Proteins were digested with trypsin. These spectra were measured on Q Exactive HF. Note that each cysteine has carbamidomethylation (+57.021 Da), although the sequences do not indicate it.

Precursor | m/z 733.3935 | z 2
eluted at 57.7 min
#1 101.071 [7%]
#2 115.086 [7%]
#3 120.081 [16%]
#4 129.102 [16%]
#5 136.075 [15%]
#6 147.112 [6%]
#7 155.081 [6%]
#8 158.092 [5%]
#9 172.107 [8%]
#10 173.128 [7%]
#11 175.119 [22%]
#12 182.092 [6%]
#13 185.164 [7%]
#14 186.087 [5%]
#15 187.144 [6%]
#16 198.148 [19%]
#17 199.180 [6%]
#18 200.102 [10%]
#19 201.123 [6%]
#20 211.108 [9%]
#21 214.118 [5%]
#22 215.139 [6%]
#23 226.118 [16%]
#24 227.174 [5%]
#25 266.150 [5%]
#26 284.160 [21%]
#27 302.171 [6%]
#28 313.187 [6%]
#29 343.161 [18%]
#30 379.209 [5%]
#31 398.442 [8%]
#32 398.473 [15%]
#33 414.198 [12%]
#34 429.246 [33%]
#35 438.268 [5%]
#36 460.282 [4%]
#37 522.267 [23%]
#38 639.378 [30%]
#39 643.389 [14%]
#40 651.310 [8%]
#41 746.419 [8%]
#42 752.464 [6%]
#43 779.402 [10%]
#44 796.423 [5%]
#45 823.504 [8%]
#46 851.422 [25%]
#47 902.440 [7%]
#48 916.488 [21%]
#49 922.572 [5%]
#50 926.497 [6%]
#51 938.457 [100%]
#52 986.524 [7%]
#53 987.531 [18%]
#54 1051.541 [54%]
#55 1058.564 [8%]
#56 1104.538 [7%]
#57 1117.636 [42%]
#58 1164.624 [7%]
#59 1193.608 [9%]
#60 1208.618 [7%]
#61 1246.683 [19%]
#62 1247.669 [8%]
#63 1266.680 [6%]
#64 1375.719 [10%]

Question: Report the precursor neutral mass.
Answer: Multiplying (m/z − 1.00728) by 2 gives a neutral mass of 1464.772 Da.

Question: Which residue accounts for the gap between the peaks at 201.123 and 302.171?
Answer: They sit 101.048 apart, and that matches threonine (T) (residue mass 101.048).

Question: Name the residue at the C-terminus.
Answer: R, arginine.

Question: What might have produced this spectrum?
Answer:
1. LSTLLSTVEPYSR [0.99]

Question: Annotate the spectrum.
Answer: y1 (175.119), y4 (522.267), y5 (651.310), y7 (851.422), y8 (938.457), y9 (1051.541), y10 (1164.624), b2 (201.123), b3 (302.171), y1-NH3 (158.092), y11-H2O (1247.669), b3-H2O (284.160), a2 (173.128), imm. Y (136.075)

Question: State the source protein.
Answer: Complex I-49kD (A0A5K4FC41), residues 61 to 73.

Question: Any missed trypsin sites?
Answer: There are none.

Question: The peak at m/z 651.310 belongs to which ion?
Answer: You are looking at y5 at m/z 651.310, which corresponds to the last 5 residues (EPYSR), charge 1+.

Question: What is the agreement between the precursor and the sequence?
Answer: m/z calculated: 733.3985. Resulting error: -6.8 ppm.